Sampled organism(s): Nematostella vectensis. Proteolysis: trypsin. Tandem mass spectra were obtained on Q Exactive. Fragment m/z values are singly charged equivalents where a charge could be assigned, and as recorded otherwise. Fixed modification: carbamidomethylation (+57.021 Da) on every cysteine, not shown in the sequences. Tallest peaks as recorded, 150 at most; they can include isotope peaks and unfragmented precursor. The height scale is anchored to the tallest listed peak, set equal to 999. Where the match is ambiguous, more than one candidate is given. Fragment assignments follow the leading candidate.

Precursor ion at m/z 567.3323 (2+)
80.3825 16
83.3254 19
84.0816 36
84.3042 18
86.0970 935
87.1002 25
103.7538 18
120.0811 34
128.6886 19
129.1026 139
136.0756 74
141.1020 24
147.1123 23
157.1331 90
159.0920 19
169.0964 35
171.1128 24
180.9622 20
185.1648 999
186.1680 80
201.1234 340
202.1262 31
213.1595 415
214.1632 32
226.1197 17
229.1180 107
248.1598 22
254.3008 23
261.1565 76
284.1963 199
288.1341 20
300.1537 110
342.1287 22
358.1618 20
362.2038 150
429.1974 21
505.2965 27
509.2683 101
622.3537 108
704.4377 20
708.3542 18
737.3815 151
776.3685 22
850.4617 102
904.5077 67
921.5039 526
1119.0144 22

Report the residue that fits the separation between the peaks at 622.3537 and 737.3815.
Subtraction gives 115.0278, which matches the residue mass of aspartate (D) (115.0269).

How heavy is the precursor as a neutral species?
1132.650 Da; that is (m/z − 1.00728) times 2.

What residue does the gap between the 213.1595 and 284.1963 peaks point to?
Here the gap is 71.0368, a match for alanine (A) with its residue mass of 71.0371.

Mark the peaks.
  185.1648 a2
  86.0970 immonium L/I
  921.5039 y8
  213.1595 b2
  201.1234 LD-CO internal
  284.1963 b3
  737.3815 y6
  362.2038 y3
  129.1026 y1-H2O
  300.1537 ALD internal
  622.3537 y5
  229.1180 LD internal
  850.4617 y7
  509.2683 y4
  186.1680 a2 M+1
  261.1565 y2
  84.0816 immonium K-NH3
  120.0811 immonium F
  214.1632 b2 M+1
  202.1262 LD-CO internal M+1
  87.1002 immonium L/I M+1
  171.1128 VA internal
  147.1123 y1

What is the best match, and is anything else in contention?
LVALDIFTNK
Match confidence: 99%
Alternatives: nothing close

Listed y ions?
y1, y2, y3, y4, y5, y6, y7 and y8.

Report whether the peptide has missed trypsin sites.
No missed sites.

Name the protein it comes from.
Eukaryotic translation initiation factor 5A (NEMVEDRAFT_v1g176002, A7T0N1), residues 61 to 70.

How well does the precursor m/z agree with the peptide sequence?
The calculated m/z is 567.3319, so the error is +0.7 ppm.